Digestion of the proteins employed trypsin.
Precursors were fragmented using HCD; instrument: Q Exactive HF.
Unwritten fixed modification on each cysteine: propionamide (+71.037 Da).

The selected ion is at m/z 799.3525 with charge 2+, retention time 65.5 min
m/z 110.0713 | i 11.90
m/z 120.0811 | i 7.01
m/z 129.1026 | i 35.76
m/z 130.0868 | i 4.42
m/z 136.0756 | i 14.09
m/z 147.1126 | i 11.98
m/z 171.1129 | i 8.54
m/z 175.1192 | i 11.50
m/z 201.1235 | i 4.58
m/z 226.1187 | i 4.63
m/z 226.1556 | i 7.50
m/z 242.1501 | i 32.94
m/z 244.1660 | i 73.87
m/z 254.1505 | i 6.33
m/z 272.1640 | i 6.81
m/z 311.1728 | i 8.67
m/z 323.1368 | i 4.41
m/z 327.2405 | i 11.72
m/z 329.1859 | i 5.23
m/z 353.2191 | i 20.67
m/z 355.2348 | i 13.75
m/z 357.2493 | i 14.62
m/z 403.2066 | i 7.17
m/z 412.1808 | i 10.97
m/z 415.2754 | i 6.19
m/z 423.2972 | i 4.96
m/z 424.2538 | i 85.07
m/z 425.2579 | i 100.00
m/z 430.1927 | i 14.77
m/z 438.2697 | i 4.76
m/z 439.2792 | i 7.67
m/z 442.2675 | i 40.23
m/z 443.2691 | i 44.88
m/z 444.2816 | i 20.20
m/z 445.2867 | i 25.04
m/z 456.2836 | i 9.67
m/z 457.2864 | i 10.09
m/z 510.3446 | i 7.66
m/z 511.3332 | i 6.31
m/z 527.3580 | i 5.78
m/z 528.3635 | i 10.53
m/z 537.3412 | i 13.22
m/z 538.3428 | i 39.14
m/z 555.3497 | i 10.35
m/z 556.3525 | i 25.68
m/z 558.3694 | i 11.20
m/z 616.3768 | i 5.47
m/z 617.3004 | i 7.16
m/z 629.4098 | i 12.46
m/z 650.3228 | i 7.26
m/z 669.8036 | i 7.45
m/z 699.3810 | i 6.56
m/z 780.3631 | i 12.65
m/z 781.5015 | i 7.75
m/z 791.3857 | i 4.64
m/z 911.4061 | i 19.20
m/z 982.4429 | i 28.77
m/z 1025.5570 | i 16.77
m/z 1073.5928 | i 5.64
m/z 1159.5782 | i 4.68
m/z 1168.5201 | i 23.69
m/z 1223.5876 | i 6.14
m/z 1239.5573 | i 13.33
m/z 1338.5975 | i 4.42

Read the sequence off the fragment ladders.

Precursor (2+) at m/z 799.3525: neutral mass 1596.690 Da.

For the y series, read from the C-terminus and start from water plus a proton (19.018):
y1 175.1192: +156.1014 = R
y3 403.2066: +228.0874 = maybe M + P, or N + N; order not shown
y5 617.3004: +214.0938 = maybe D + V; order not shown
y6 780.3631: +163.0627 = Y
y7 911.4061: +131.0430 = M
y8 982.4429: +71.0368 = A
y9 1168.5201: +186.0772 = W
y10 1239.5573: +71.0372 = A
From: last y ion; to: whole peptide (MH+); difference: 358.14 = a stretch of undetermined residues

Together the steps give [358.14 Da]AWAMY[214.0938 Da][228.0874 Da]R, with each open stretch written as its mass.

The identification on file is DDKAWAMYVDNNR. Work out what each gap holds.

Gap 358.14 -> DDK (358.149)
Gap 214.0938 -> VD (214.095)
Gap 228.0874 -> NN (228.086)
The peptide's calculated mass is 1596.699 Da.

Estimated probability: 90%
Peak identities: 982.4429 (y8); 1168.5201 (y9); 911.4061 (y7); 430.1927 (b4); 136.0756 (imm. Y); 1239.5573 (y10); 780.3631 (y6); 175.1192 (y1); 412.1808 (b4-H2O); 403.2066 (y3); 617.3004 (y5)